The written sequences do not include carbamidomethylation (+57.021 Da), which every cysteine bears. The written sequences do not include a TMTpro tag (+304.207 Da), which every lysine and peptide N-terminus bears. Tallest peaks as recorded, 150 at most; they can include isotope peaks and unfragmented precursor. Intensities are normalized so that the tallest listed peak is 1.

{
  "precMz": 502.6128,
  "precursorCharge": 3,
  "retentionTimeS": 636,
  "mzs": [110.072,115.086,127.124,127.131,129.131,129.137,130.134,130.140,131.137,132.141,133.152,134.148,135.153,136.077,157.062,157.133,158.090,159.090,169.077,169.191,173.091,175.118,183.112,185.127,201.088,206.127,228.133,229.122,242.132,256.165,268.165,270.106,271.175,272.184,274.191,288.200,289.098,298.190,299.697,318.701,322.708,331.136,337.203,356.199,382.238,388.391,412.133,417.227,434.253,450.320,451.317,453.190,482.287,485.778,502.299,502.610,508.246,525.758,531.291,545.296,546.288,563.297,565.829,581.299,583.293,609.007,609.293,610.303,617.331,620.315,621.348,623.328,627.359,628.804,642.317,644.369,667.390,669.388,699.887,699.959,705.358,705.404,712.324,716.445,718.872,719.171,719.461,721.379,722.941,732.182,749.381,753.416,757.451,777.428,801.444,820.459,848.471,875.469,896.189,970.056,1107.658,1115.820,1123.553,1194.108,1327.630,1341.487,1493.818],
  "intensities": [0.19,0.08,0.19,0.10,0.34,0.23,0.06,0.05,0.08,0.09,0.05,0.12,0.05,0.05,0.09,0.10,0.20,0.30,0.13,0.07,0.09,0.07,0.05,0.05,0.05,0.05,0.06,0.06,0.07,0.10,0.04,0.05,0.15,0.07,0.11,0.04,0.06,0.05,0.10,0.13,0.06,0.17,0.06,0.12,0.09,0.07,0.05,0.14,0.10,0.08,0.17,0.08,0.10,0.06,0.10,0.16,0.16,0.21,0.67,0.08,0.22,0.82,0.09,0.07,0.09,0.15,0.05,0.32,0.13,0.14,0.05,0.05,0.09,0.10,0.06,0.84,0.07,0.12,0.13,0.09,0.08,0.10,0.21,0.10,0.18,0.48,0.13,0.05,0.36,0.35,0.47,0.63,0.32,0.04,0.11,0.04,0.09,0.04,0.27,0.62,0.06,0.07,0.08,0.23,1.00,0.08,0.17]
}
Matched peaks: 175.118: y1, 288.200: y2, 531.291: y4, 644.369: y5, 757.451: y6, 434.253: b1, 563.297: b2, 749.381: b3, 158.090: y1-17, 271.175: y2-17, 545.296: b2-18, 721.379: a3, 502.610: parent^3, 753.416: parent^2, 159.090: imm. W, 127.124: reporter ion, 127.131: reporter ion, 129.131: reporter ion, 129.137: reporter ion, 130.134: reporter ion, 130.140: reporter ion, 131.137: reporter ion, 132.141: reporter ion, 133.152: reporter ion, 134.148: reporter ion, 135.153: reporter ion
Proposed peptide: EEWLLNEIR - 99%
Modified residues: only the fixed ones
Calculated mass: 1504.8210 Da
Backbone bonds with an ion: 7 of 8
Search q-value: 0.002
Specificity: one end was not made by the enzyme

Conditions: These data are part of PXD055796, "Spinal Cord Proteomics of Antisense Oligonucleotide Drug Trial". Sample source (organism): Homo sapiens. Recorded for this sample: run type: fraction series; material: spinal cord tissue; extract: high-pH reversed-phase peptide fraction; fraction: 62. Enzymatic digestion was performed using trypsin. Instrument and fragmentation method: Orbitrap Astral, HCD.